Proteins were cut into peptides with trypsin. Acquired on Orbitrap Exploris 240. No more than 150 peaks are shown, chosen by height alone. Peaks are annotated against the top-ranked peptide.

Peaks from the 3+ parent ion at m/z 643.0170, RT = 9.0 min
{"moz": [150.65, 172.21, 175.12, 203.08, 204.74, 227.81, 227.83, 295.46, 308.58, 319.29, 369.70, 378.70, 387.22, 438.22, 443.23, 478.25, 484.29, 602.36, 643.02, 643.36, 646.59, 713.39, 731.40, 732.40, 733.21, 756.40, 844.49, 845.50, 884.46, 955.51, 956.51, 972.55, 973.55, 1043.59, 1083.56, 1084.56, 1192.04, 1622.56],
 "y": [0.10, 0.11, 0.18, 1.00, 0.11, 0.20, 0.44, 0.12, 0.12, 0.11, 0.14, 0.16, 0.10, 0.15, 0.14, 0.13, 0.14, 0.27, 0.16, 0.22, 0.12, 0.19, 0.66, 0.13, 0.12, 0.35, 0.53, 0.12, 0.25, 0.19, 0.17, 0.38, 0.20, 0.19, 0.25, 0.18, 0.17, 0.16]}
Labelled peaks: y1 +R at 175.12, y5 at 602.36, y6 +E at 731.40, y7 +I at 844.49, y8 +Q at 972.55, y9 +A at 1043.59, b4 at 484.29, b7 +GTN at 756.40, b7++ at 378.70, b8 +Q at 884.46, b9++ +A at 478.25, b10 +Q at 1083.56, y6-H2O at 713.39, y8-NH3 at 955.51, b7-H2O++ at 369.70, prec+++ at 643.02, prec+++ 13C at 643.36, y6 13C at 732.40, y8-NH3 13C at 956.51, y8 13C at 973.55, b10 13C at 1084.56
Suggested sequence: RLVDGTNQAQIELDKAR
Probability correct: 0.99
PTMs: none; Chemical formula: C80H139N27O28; Calculated monoisotopic mass: 1926.0283 Da; Precursor error: +0.5 ppm; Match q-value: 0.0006; Observed mass: 1926.029 Da; Residues whose order the peaks leave open: R1-D4, G5-N7, L13-A16